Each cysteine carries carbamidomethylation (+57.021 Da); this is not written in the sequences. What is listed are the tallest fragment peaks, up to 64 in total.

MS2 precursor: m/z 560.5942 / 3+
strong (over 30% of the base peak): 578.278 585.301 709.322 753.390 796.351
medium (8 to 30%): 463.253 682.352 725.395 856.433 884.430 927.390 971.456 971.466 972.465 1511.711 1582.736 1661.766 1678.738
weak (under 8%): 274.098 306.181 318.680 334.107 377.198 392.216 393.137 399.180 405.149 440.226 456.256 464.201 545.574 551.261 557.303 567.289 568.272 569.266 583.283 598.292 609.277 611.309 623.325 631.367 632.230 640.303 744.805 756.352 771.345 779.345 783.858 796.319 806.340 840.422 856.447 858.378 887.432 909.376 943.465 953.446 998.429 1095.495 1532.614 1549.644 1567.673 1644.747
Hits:
1. LGREEPAMSMDASTGK (secure)
Chemical formula: C67H114N20O26S2
Calculated monoisotopic mass: 1678.7655 Da
Precursor error: -2.8 ppm
Bond coverage: 10 of 15
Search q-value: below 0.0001
Neutral mass: 1678.761 Da
Order taken from the database: G2-E4, S13-K16
Interpreted peaks: 753.390 b7 | 796.351 y8 | 578.278 y6 | 709.322 y7 | 585.301 b5 | 927.390 y9 | 725.395 a7 | 884.430 b8 | 463.253 y5 | 682.352 b6 | 856.433 a8 | 971.466 b9 | 377.198 b7^2+ | 998.429 y10 | 953.446 b9-H2O | 1095.495 y11 | 909.376 y9-H2O | 464.201 y9^2+ | 557.303 a5 | 392.216 y4 | 1549.644 y15-NH3 | 568.272 b5-NH3 | 609.277 b11^2+ | 783.858 y15^2+ | 943.465 a9 | 456.256 b4 | 567.289 b5-H2O | 334.107 int SMD

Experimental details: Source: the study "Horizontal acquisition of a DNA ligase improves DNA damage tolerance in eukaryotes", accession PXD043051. Organism(s): Adineta vaga. Experimental condition: material: whole animal soluble protein extract. enzyme=trypsin. The mass spectrometer used for acquisition was timsTOF Pro.